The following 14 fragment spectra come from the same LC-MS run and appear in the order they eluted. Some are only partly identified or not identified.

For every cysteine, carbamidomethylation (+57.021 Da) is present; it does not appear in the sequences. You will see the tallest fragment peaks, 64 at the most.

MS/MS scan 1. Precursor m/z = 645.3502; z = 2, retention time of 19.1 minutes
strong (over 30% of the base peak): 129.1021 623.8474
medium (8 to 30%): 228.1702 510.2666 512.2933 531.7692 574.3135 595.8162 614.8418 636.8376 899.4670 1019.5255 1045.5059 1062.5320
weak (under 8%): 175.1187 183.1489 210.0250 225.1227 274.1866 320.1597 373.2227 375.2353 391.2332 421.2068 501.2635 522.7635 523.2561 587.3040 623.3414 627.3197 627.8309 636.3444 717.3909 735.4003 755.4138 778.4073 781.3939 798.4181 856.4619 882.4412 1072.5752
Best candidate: VKYTK(+43.01)DHTVR, probability 0.90
Protein match: Transcription intermediary factor 1-beta (TRIM28, Q13263)
Assigned peaks: 1062.5320 y8, 636.8376 parent-NH3++, 512.2933 y4, 228.1702 b2, 531.7692 y8++, 899.4670 y7, 595.8162 y9++, 1045.5059 y8-NH3, 627.3197 y5, 636.3444 parent-H2O++, 391.2332 b3, 175.1187 y1, 523.2561 y8-NH3++, 798.4181 y6, 587.3040 y9-NH3++, 375.2353 y3, 882.4412 y7-NH3, 778.4073 b6, 373.2227 b3-H2O, 522.7635 y8-H2O++, 274.1866 y2, 781.3939 y6-NH3

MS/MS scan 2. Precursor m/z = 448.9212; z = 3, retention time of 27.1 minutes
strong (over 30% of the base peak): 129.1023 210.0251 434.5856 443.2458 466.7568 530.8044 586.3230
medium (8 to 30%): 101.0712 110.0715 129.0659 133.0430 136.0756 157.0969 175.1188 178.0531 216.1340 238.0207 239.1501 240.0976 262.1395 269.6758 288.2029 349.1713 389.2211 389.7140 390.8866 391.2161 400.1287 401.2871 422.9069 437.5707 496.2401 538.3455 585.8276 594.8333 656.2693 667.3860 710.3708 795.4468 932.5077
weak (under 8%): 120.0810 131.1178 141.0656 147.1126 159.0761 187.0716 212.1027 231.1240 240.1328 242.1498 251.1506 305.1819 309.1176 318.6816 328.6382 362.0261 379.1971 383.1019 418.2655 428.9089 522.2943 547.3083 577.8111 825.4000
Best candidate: (+43.01)-IQKHQEHILR, probability 0.70; else another sequence or form, probability 0.30
Assigned peaks: 129.1023 a1, 466.7568 y7++, 586.3230 y9-NH3++, 530.8044 y8++, 443.2458 parent-NH3+++, 585.8276 b9++, 594.8333 y9++, 795.4468 y6, 538.3455 y4, 110.0715 imm H, 401.2871 y3, 175.1188 y1, 101.0712 imm Q, 157.0969 b1, 932.5077 y7, 288.2029 y2, 667.3860 y5, 389.7140 y6-NH3++, 269.6758 y4++, 389.2211 y6-H2O++, 522.2943 y8-NH3++, 251.1506 internal HI

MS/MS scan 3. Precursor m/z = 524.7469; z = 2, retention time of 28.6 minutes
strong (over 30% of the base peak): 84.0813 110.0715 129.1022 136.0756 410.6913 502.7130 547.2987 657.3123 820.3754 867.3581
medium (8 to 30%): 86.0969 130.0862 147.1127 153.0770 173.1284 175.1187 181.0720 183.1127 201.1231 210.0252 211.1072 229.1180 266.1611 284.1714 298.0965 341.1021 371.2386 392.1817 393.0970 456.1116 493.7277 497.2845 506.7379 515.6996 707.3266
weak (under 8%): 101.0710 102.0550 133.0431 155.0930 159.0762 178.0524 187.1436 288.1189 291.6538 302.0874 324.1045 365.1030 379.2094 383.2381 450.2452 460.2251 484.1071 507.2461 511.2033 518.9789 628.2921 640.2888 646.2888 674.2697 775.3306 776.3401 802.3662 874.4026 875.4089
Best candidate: T(+27.99)VYCNVHK, probability 0.45; else (+27.99)-TVYCNVHK, probability 0.40
Protein match: Transcription intermediary factor 1-beta (TRIM28, Q13263)
Assigned peaks for the first candidate: 136.0756 imm Y, 820.3754 y6, 657.3123 y5, 410.6913 y6++, 110.0715 imm H, 84.0813 imm K-NH3, 129.1022 y1-H2O, 201.1231 a2, 284.1714 y2, 147.1127 y1, 497.2845 y4, 229.1180 b2, 130.0862 y1-NH3, 211.1072 b2-H2O, 266.1611 y2-H2O, 392.1817 b3, 102.0550 a1, 640.2888 y5-NH3, 383.2381 y3, 460.2251 y7++, 511.2033 internal CNVH, 133.0431 imm C(cam)

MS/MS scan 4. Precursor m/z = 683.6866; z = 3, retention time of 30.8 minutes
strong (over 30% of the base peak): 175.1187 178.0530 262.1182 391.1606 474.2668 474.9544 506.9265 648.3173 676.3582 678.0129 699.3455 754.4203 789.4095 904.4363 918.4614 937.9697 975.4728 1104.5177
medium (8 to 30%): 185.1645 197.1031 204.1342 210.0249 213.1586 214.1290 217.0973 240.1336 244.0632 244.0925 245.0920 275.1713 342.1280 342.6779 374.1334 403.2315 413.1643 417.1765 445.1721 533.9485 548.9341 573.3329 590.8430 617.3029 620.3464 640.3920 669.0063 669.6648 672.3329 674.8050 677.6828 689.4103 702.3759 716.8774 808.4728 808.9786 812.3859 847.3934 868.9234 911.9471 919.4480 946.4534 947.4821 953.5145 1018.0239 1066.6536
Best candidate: GRVLVNDAQKVTEGQQER with a sodium ion in place of a proton (+21.982 Da); the site is not settled, probability 0.40; else another sequence or form, probability 0.60
Assigned peaks: 678.0129 parent-NH3+++, 648.3173 y11++, 754.4203 b7, 175.1187 y1, 937.9697 b17++, 918.4614 y16++, 617.3029 y5, 677.6828 parent-H2O+++, 716.8774 b13++, 197.1031 b2-NH3, 953.5145 b9, 868.9234 y15++, 214.1290 b2, 590.8430 b11++, 812.3859 y14++

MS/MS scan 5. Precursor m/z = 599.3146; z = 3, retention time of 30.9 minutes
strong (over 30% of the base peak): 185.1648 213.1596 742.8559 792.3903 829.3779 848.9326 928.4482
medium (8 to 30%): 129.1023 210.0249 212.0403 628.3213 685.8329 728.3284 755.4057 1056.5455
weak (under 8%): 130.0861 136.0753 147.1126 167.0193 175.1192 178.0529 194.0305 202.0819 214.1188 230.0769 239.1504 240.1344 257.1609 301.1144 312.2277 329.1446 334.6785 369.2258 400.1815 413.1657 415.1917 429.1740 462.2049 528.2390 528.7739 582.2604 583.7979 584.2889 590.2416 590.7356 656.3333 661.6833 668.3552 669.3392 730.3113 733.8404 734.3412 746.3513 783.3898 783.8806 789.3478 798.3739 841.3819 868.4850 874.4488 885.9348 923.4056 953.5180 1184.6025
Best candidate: VLVNDAQKVTEGQQE(-18.01)R, probability 0.55; else VLVNDAQKVT(-18.01)EGQQER, probability 0.20; else VLVNDAQKVTE(-18.01)GQQER, probability 0.05; else another sequence or form, probability 0.20
Protein match: Transcription intermediary factor 1-beta (TRIM28, Q13263)
Assigned peaks for the first candidate: 792.3903 y14++, 185.1648 a2, 213.1596 b2, 829.3779 y7, 742.8559 y13++, 848.9326 y15++, 928.4482 y8, 1056.5455 y9, 685.8329 y12++, 728.3284 y6, 628.3213 y11++, 175.1192 y1, 734.3412 y13-NH3++, 1184.6025 y10, 783.8806 y14-NH3++, 528.7739 y9++, 301.1144 internal NDA, 400.1815 internal VNDA, 214.1188 internal VN, 429.1740 internal NDAQ, 230.0769 internal ND, 582.2604 y5-NH3, 584.2889 y10-NH3++, 329.1446 internal VND, 312.2277 b3, 415.1917 y7++, 202.0819 internal ND-CO, 257.1609 internal QK, 868.4850 b8, 583.7979 y10-H2O++, 783.3898 y14-H2O++

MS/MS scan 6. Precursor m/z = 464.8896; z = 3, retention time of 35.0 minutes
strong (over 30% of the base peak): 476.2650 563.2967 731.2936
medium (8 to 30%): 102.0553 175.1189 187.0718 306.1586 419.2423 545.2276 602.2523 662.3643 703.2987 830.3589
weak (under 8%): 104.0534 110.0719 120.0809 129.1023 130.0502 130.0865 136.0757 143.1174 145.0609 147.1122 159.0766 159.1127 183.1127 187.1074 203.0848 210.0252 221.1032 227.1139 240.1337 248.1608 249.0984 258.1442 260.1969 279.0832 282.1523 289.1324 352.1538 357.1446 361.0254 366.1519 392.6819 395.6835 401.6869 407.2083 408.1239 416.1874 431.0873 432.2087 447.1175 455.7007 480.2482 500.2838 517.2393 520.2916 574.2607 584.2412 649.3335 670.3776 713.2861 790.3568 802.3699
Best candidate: SRS(+27.99)GEGEVSGLMR, probability 0.45; else (+27.99)-SRSGEGEVSGLMR, probability 0.35; else S(+27.99)RSGEGEVSGLMR, probability 0.10; else another sequence or form, probability 0.10
Protein match: Transcription intermediary factor 1-beta (TRIM28, Q13263)
Assigned peaks for the first candidate: 563.2967 y5, 731.2936 b7, 476.2650 y4, 602.2523 b6, 662.3643 y6, 102.0553 imm E, 545.2276 b5, 703.2987 a7, 830.3589 b8, 175.1189 y1, 306.1586 y2, 419.2423 y3, 187.0718 internal GE, 282.1523 y5++, 289.1324 y2-NH3, 802.3699 a8, 366.1519 b7++, 357.1446 b7-H2O++, 258.1442 internal SGL, 159.1127 internal VS-CO, 187.1074 internal VS, 713.2861 b7-H2O, 145.0609 internal SG, 104.0534 imm M, 416.1874 b4, 517.2393 a5, 227.1139 b2-NH3, 584.2412 b6-H2O, 159.0766 internal GE-CO, 240.1337 internal SGL-H2O, 574.2607 a6

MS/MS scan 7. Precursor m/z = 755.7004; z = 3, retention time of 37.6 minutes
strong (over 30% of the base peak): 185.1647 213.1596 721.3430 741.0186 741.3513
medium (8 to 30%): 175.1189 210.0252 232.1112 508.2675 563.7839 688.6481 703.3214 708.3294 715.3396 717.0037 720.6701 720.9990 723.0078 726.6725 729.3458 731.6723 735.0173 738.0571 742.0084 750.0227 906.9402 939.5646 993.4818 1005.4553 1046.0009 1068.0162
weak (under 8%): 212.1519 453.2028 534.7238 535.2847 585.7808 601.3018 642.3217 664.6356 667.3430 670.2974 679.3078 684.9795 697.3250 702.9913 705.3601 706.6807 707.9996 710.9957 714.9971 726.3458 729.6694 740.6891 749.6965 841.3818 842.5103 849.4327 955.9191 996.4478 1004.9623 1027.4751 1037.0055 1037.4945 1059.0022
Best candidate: VLVNDAQKVTEGQQERLER with an iron(III) ion in place of three protons (+52.911 Da); the site is not settled, probability 0.40; else another sequence or form, probability 0.60
Assigned peaks: 213.1596 b2, 185.1647 a2, 563.7839 y9-H2O++, 175.1189 y1, 1046.0009 b18++, 750.0227 parent-NH3+++, 508.2675 y8++, 1037.4945 b18-NH3++, 749.6965 parent-H2O+++, 684.9795 y17+++

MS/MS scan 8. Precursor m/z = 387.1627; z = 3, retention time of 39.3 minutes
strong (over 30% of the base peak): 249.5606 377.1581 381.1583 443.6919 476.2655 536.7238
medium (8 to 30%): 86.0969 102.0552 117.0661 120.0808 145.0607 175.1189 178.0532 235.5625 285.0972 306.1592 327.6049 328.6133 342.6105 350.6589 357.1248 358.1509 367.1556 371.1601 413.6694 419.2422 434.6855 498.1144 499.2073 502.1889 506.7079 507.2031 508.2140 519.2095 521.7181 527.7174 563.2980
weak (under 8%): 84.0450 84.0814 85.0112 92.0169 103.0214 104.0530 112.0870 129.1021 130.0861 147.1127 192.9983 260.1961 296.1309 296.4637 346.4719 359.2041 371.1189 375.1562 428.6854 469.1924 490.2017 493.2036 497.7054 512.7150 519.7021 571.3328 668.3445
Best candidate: SGEGEVSGLMR with a calcium ion in place of two protons (+37.947 Da) (unlocalised), probability 0.90
Protein match: Transcription intermediary factor 1-beta (TRIM28, Q13263)
Assigned peaks: 536.7238 y10++, 381.1583 parent-H2O+++, 443.6919 y8++, 476.2655 y4, 527.7174 y10-H2O++, 508.2140 y9++, 86.0969 imm L/I, 499.2073 y9-H2O++, 306.1592 y2, 117.0661 a2, 563.2980 y5, 145.0607 b2, 175.1189 y1, 102.0552 imm E, 419.2422 y3, 358.1509 y10+++, 498.1144 b5, 434.6855 y8-H2O++, 112.0870 imm R-NH3, 104.0530 imm M, 84.0450 imm E-H2O, 296.4637 y8+++ iso1, 296.1309 y8+++

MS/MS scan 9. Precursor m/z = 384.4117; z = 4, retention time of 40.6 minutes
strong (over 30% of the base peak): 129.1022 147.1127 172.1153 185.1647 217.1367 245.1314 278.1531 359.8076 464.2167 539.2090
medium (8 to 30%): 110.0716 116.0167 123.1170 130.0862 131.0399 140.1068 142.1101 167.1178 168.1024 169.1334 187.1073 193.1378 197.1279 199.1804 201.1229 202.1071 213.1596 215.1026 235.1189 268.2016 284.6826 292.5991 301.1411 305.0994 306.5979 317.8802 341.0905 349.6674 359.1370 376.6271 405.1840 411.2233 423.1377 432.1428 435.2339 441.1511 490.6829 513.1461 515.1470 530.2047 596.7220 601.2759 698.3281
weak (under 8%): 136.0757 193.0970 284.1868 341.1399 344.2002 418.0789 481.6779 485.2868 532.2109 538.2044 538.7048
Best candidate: MIVDPVEPHGEMK plus an iron(III) ion in place of three protons (+52.911 Da), site not determined, probability 0.90
Protein match: Transcription intermediary factor 1-beta (TRIM28, Q13263)
Assigned peaks: 217.1367 a2, 464.2167 y4, 245.1314 b2, 147.1127 y1, 129.1022 y1-H2O, 278.1531 y2, 349.6674 y6++, 130.0862 y1-NH3, 698.3281 y6, 301.1411 y5++, 601.2759 y5, 110.0716 imm H, 411.2233 internal VDPV, 538.7048 y9++, 344.2002 b3

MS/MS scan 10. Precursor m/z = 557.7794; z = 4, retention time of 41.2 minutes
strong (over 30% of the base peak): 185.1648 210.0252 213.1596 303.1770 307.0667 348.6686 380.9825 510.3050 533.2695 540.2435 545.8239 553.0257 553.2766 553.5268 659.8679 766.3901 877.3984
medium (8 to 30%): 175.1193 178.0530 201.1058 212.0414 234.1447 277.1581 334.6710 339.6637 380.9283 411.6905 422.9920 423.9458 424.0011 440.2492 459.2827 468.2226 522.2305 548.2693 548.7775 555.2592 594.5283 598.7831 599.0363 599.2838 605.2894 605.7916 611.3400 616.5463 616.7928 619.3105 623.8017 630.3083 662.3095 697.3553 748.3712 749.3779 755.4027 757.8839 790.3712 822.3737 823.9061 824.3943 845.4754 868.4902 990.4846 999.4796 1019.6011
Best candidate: HSDKLN(+0.98)GNLEKISQETEQR as its M+1 isotope, probability 0.90
Protein match: Kinesin-like protein KIF11 (KIF11, P52732)
Assigned peaks: 348.6686 b6++, 766.3901 y13++, 553.2766 parent-NH3++++, 877.3984 y7, 553.5268 parent-NH3++++ iso1, 553.0257 parent-H2O++++, 533.2695 y4, 303.1770 y2, 662.3095 y5, 823.9061 y14++, 339.6637 b6-H2O++, 990.4846 y8, 619.3105 b11++, 790.3712 y6, 757.8839 y13-NH3++, 175.1193 y1, 555.2592 b10++, 468.2226 b4, 697.3553 y18+++

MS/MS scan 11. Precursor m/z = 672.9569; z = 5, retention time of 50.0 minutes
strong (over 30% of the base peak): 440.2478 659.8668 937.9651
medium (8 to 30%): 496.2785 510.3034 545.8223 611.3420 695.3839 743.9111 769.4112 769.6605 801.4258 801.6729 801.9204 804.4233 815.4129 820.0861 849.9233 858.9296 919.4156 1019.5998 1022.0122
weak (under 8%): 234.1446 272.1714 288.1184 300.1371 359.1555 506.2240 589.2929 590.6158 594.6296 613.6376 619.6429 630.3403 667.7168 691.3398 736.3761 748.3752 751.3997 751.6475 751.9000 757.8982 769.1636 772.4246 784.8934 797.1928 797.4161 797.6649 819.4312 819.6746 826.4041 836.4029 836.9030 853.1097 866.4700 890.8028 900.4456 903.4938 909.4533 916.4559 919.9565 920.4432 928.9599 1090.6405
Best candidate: SAEAFGKIVAERPGTN(+0.98)STGPAPMAPPRAPGPLSK, probability 0.98
Protein match: Transcription intermediary factor 1-beta (TRIM28, Q13263)
Assigned peaks: 659.8668 y13++, 937.9651 b19++, 440.2478 y13+++, 510.3034 y10++, 1019.5998 y10, 545.8223 y11++, 743.9111 y15++, 858.9296 b17++, 695.3839 y14++, 1022.0122 b21++, 804.4233 b8, 496.2785 y15+++, 611.3420 y12++, 849.9233 b17-H2O++, 820.0861 y25+++, 815.4129 b16++, 909.4533 b18++, 288.1184 b3, 772.4246 y16++, 928.9599 b19-H2O++, 853.1097 y26+++, 300.1371 internal APM, 359.1555 b4, 630.3403 b12++, 234.1446 y2, 866.4700 y18++, 1090.6405 y11, 890.8028 y27+++, 691.3398 b7, 900.4456 b18-H2O++, 506.2240 b5, 757.8982 b15++, 903.4938 b9

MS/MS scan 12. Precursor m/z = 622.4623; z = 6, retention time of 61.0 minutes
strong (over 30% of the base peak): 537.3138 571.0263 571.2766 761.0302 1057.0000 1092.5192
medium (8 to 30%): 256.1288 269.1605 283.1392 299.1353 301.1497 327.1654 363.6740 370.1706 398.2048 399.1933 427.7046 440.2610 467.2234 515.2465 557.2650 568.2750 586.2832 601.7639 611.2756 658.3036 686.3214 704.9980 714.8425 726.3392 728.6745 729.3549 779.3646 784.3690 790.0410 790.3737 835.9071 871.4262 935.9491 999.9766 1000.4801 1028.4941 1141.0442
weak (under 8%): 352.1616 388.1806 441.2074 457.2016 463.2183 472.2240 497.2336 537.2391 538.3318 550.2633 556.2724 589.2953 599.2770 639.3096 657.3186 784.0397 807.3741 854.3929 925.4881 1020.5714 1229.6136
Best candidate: STAPSAAASASASAAASSPAGGGAEALELLEHCGVCRER as its M+2 isotope, probability 0.90
Protein match: Transcription intermediary factor 1-beta (TRIM28, Q13263)
Assigned peaks: 761.0302 y21+++, 1057.0000 y19++, 1092.5192 y20++, 779.3646 y12++, 871.4262 y14++, 1141.0442 y21++, 835.9071 y13++, 714.8425 y11++, 790.3737 y22+++ iso1, 935.9491 y15++, 658.3036 y10++, 586.2832 b7, 704.9980 y19+++, 1028.4941 y18++, 790.0410 y22+++, 1000.4801 y17++ iso1, 601.7639 y9++, 256.1288 internal APS, 301.1497 internal SAAA, 327.1654 internal APSA, 515.2465 b6, 568.2750 b7-H2O, 726.3392 b9-H2O, 728.6745 y20+++, 283.1392 internal PAGG, 999.9766 y17++, 398.2048 internal PSAAA, 639.3096 b8-H2O, 657.3186 b8, 537.2391 y8++, 497.2336 b6-H2O

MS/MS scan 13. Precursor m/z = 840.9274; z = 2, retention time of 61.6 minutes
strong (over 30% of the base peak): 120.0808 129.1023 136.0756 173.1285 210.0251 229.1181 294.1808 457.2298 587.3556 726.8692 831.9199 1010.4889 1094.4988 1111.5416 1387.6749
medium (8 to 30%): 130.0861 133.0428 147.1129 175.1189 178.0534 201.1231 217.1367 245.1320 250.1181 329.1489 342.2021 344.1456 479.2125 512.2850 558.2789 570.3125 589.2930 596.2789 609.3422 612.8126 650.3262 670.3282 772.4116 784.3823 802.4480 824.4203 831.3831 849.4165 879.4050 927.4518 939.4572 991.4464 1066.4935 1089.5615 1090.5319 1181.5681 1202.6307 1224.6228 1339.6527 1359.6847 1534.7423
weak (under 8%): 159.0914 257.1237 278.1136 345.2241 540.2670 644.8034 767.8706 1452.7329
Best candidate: LDLDLTADSQPPVFK plus a sodium ion in place of a proton (+21.982 Da), site not determined, probability 0.90
Protein match: Transcription intermediary factor 1-beta (TRIM28, Q13263)
Assigned peaks: 726.8692 y13++, 1111.5416 y10, 587.3556 y5, 294.1808 y2, 1094.4988 b10, 1387.6749 b13, 120.0808 imm F, 457.2298 b4, 229.1181 b2, 1010.4889 y9, 129.1023 y1-H2O, 831.9199 parent-H2O++, 147.1129 y1, 201.1231 a2, 784.3823 y14++, 1339.6527 y12, 1224.6228 y11, 1534.7423 b14, 879.4050 b8, 802.4480 y7, 939.4572 y8, 1359.6847 a13, 670.3282 y12++, 612.8126 y11++, 130.0861 y1-NH3, 342.2021 b3, 344.1456 internal DLD, 570.3125 b5, 1452.7329 y13

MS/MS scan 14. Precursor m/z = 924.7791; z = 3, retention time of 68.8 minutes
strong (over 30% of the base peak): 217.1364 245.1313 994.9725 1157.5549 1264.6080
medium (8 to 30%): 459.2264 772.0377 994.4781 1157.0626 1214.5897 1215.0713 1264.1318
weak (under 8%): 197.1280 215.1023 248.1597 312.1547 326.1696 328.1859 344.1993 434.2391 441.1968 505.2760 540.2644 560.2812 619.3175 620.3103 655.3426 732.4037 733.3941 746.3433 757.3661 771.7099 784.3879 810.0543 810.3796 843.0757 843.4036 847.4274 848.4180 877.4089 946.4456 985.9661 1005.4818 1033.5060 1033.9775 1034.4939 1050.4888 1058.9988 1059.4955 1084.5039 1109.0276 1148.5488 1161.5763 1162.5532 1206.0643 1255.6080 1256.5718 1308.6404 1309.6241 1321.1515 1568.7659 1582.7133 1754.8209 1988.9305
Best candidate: MIVDPVEPHGEMKFQ(+0.98)WDLNAWTK, probability 0.70; else MIVDPVEPHGEMKFQWDLN(+0.98)AWTK, probability 0.20
Protein match: Transcription intermediary factor 1-beta (TRIM28, Q13263)
Assigned peaks for the first candidate: 217.1364 a2, 1157.5549 y19++, 245.1313 b2, 1264.6080 y21++, 994.9725 y16++, 1215.0713 y20++, 459.2264 b4, 344.1993 b3, 810.3796 y20+++, 326.1696 internal PVE, 1059.4955 y17++, 843.4036 y21+++, 505.2760 y4, 434.2391 y3, 1033.5060 y8, 1309.6241 y10, 732.4037 y6, 248.1597 y2, 1109.0276 y18++, 1148.5488 y19-H2O++, 1050.4888 y17-H2O++, 441.1968 internal DPVE, 328.1859 internal IVD, 784.3879 b7, 946.4456 y15++, 312.1547 internal VDP, 847.4274 y7, 1162.5532 y9, 985.9661 y16-H2O++, 197.1280 internal PV, 1206.0643 y20-H2O++, 1321.1515 y22++, 1754.8209 y14, 1988.9305 y16, 619.3175 y5, 1255.6080 y21-H2O++, 1568.7659 y12, 215.1023 internal VD, 655.3426 b6, 560.2812 internal PVEPH

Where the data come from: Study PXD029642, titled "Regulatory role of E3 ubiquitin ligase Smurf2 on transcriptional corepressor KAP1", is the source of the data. Material from Homo sapiens was analysed. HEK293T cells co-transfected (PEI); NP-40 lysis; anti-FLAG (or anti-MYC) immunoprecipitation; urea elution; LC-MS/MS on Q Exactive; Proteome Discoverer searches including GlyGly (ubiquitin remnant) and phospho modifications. The digesting enzyme was trypsin. MS instrument: Q Exactive | fragmentation: HCD.